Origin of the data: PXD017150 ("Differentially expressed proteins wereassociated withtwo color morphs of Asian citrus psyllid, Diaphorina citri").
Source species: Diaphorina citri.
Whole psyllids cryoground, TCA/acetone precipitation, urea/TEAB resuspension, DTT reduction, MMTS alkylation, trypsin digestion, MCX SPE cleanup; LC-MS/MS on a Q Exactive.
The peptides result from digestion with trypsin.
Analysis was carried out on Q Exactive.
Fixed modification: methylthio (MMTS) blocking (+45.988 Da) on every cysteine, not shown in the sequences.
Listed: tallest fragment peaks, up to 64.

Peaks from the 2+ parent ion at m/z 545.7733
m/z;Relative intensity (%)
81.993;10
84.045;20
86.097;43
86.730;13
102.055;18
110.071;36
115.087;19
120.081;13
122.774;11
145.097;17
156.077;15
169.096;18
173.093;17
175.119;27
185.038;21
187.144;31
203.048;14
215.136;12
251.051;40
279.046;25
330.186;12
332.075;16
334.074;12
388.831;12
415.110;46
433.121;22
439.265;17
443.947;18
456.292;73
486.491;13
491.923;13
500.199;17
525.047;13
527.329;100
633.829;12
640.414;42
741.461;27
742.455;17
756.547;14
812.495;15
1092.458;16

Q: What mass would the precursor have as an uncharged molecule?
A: 1089.532 Da, where the mass equals 2 times (m/z − 1.00728).

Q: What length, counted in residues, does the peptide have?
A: A total of 10 residues.

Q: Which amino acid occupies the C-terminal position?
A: Arginine, i.e. R.

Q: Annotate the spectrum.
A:
ion	m/z
y(1)	175.12
y(4)	456.29
y(5)	527.33
y(6)	640.41
y(7)	741.46
y(8)	812.50
b(2)	279.05
y(4)-NH3	439.27
b(3)-H2O	332.08
b(4)-H2O	433.12
a(1)	102.06
a(2)	251.05
int AT-CO	145.10
int AP	169.10
int AT	173.09
int TI-CO	187.14
int TI	215.14
E-H2O immonium	84.05
L/I immonium	86.10

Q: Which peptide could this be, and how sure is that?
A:
1) ECATIAPAIR - 0.99

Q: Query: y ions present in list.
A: y1, y4, y5, y6, y7 and y8.